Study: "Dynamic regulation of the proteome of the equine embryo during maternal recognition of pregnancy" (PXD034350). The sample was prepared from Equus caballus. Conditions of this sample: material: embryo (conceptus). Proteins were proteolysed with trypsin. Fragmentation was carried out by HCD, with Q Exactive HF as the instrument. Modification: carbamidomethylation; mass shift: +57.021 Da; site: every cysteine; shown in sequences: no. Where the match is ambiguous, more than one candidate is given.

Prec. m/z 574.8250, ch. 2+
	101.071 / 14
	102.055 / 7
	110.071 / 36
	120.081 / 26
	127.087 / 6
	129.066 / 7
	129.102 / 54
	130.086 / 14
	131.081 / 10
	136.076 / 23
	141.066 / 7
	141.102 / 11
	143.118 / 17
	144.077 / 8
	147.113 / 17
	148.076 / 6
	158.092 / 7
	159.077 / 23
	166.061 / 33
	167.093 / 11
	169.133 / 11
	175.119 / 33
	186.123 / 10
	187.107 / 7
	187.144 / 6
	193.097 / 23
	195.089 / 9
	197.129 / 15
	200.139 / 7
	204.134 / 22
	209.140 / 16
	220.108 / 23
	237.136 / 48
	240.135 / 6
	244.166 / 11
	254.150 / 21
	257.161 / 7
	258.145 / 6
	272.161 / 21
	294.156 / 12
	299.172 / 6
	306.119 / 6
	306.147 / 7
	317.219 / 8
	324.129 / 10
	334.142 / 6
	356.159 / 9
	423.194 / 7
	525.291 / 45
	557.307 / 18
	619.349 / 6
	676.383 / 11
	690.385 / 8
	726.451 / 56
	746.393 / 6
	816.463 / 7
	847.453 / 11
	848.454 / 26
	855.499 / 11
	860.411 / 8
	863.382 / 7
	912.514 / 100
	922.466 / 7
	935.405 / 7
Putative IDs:
* VHGEPLLVER [high, 99%]
Formula: C51H85N15O15 | Theoretical neutral mass: 1147.6350 Da | Error: +0.4 ppm | Intensity explained: 38% | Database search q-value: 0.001 | Source protein: Tumor-associated calcium signal transducer 2 (TACSTD2, A0A9L0RQH5) | Residues: 246-255 | Protein's organism: Equus caballus | Precursor neutral mass: 1147.635 Da
Ion assignments: 102.06 is imm. E; 110.07 is imm. H; 158.09 is y1-17; 175.12 is y1; 209.14 is a2; 237.14 is b2; 294.16 is b3; 306.12 is internal HGE-18; 324.13 is internal HGE; 423.19 is b4; 525.29 is y9(2+); 726.45 is y6; 855.50 is y7; 912.51 is y8